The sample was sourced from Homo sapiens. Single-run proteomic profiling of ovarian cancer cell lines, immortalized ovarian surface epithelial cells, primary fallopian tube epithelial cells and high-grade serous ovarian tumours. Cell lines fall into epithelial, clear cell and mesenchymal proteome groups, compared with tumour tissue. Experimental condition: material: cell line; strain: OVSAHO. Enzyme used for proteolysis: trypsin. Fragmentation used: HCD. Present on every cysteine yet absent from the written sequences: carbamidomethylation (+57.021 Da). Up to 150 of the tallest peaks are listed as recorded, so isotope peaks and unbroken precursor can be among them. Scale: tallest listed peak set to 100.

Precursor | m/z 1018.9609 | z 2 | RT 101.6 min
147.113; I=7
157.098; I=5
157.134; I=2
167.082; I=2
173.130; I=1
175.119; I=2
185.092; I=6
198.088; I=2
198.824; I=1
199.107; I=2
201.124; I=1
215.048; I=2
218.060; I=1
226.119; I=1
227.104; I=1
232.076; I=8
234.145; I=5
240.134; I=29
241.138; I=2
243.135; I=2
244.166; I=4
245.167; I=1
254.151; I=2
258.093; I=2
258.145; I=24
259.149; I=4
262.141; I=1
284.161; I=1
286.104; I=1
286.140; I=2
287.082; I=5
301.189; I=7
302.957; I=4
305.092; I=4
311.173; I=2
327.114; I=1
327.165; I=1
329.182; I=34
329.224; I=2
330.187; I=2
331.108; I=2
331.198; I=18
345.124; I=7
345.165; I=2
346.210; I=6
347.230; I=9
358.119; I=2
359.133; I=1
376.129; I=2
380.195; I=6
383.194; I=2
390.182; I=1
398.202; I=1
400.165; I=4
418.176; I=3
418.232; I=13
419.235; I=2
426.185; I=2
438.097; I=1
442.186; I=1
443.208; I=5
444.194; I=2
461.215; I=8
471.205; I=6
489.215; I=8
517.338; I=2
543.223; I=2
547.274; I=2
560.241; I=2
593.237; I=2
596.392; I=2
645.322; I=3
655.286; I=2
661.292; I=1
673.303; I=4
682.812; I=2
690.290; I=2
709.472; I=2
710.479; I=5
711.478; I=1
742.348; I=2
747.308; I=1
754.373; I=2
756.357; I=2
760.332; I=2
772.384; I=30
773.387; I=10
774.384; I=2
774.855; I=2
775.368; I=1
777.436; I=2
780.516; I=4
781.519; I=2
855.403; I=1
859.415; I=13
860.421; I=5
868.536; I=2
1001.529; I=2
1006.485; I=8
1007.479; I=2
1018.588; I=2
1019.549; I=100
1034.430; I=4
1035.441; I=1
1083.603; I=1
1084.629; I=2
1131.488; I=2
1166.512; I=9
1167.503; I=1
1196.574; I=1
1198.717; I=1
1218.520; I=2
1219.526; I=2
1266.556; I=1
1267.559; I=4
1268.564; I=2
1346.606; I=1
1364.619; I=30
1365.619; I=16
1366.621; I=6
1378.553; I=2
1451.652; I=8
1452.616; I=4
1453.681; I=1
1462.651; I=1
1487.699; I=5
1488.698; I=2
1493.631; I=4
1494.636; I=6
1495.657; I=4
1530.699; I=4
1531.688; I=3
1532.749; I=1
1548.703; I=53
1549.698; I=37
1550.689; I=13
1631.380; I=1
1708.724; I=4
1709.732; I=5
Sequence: GSLACPSPTCFSPQESPSK
Confidence: firm, 99%
Modifications: only the fixed ones; Chemical formula: C85H133N23O31S2; Precursor mass error: +4.6 ppm; Matched intensity: 63%; Protein match: G protein-regulated inducer of neurite outgrowth 1 (GPRIN1, Q7Z2K8); Species: Homo sapiens
Identified fragments:
147.113 → y1+
157.098 → int(PS-CO)
167.082 → int(PS-H2O)
173.130 → int(SL-CO)
185.092 → int(PS)
199.107 → int(PT)
201.124 → int(SL)
226.119 → int(PQ)
232.076 → int(AC)
234.145 → y2+
240.134 → b3-H2O+
241.138 → b3-H2O+ 13C
258.093 → int(CP)
258.145 → b3+
259.149 → b3+ 13C
286.140 → int(SPT)
301.189 → a4+
311.173 → b4-H2O+
327.114 → int(CPS-H2O)
329.182 → b4+
330.187 → b4+ 13C
331.198 → y3+
345.124 → int(CPS)
383.194 → int(PSPT)
418.232 → y4+
419.235 → y4+ 13C
461.215 → a5+
471.205 → b5-H2O+
489.215 → b5+
543.223 → int(PSPTC)
547.274 → y5+
593.237 → int(PTCFS)
655.286 → b7-H2O+
673.303 → b7+
682.812 → y12++
690.290 → int(PSPTCF)
754.373 → y7-H2O+
772.384 → y7+
773.387 → y7+ 13C
774.384 → y7+ 13C2
774.855 → y14++
859.415 → y8+
860.421 → y8+ 13C
1006.485 → y9+
1007.479 → y9+ 13C
1166.512 → y10+
1267.559 → y11+
1268.564 → y11+ 13C
1346.606 → y12-H2O+
1364.619 → y12+
1365.619 → y12+ 13C
1366.621 → y12+ 13C2
1451.652 → y13+
1530.699 → y14-H2O+
1548.703 → y14+
1549.698 → y14+ 13C
1550.689 → y14+ 13C2
1708.724 → y15+
1709.732 → y15+ 13C